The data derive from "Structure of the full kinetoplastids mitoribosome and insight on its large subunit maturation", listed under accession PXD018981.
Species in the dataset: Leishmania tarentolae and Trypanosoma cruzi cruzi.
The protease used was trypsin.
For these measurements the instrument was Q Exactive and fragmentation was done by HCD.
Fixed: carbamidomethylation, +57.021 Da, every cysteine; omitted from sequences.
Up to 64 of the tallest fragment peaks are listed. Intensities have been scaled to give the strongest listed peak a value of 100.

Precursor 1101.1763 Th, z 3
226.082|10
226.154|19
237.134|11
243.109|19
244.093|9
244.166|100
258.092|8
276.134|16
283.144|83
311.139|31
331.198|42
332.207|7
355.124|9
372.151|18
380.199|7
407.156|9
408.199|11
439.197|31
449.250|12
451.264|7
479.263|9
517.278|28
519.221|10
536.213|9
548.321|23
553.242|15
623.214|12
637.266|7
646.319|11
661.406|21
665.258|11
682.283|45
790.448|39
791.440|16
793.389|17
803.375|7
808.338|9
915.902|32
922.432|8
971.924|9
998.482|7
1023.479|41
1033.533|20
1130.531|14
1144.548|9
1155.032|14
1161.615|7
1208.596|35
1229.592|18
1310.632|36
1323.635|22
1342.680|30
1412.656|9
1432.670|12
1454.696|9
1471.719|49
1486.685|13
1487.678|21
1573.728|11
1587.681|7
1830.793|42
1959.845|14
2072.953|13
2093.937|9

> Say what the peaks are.
- internal NE-18, 226.082
- y_2-18, 226.154
- internal HV, 237.134
- internal QN, 243.109
- internal NE, 244.093
- y_2, 244.166
- internal PC, 258.092
- internal FQ, 276.134
- a_2, 283.144
- b_2, 311.139
- y_3, 331.198
- internal QNE, 372.151
- b_3, 439.197
- internal PTLH, 449.250
- internal TLHV, 451.264
- internal HVIE, 479.263
- y_4, 517.278
- internal FQNE, 519.221
- b_4-17, 536.213
- internal PTLHV, 548.321
- b_4, 553.242
- internal PCSYD, 623.214
- y_5, 646.319
- internal PTLHVI, 661.406
- b_5-17, 665.258
- b_5, 682.283
- y_6, 793.389
- y_15(2+), 915.902
- y_7, 922.432
- y_8, 1023.479
- b_9, 1130.531
- y_19(2+), 1155.032
- y_10, 1208.596
- b_10, 1229.592
- y_22(2+), 1310.632
- b_11, 1342.680
- b_12-17, 1454.696
- b_12, 1471.719
- y_12, 1486.685
- y_25-17(2+), 1487.678
- y_13, 1573.728
- y_15, 1830.793
- y_16, 1959.845
- b_17, 2093.937

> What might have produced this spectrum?
1. YFQNEPTLHVIEPCSYDGKTEFEWSPK - 99%